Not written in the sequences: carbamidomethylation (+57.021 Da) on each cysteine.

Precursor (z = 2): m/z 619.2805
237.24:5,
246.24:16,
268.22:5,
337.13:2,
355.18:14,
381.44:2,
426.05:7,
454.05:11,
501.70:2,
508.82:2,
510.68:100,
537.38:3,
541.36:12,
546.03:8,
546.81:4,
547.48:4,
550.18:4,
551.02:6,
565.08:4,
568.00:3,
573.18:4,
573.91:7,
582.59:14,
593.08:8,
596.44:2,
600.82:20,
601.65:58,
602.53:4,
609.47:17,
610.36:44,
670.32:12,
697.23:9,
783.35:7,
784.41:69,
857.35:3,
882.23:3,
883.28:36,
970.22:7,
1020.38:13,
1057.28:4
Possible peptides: {"GCHVNECLSR[+6.0201]": "almost certain, 99%"}
PTMs: a heavy SILAC label on R10
Formula: C41[13C]6H78N18O17S2
Theoretical neutral mass: 1236.5435 Da
Mass error: +2.4 ppm
Explained intensity: 64%
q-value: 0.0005
Species: Mus musculus
Order not fixed by the main ion series: G1-C2
What each peak is: 268.22 [y2], 381.44 [y3], 541.36 [y4], 670.32 [y5], 784.41 [y6], 883.28 [y7], 1020.38 [y8], 510.68 [y8²⁺], 355.18 [b3], 454.05 [b4], 697.23 [b6], 857.35 [b7], 970.22 [b8], 1057.28 [b9], 337.13 [b3-H2O], 550.18 [b5-H2O], 426.05 [a4], 610.36 [precursor-H2O²⁺]

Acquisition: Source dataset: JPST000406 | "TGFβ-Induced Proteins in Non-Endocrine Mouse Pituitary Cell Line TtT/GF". The sample originates from Mus musculus. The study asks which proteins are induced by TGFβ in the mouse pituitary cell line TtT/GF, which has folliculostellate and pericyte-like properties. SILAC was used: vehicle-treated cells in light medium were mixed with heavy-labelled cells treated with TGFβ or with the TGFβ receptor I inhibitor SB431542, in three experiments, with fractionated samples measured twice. Experimental condition: strain: TtT/GF; material: cultured cells; silac mix: vehicle (light) and SB431542 TGFβ receptor I inhibitor (heavy); fraction: fraction 15. Digestion: trypsin. Which instrument? LTQ Orbitrap. Fragment masses are of low resolution, good to about 0.5 m/z.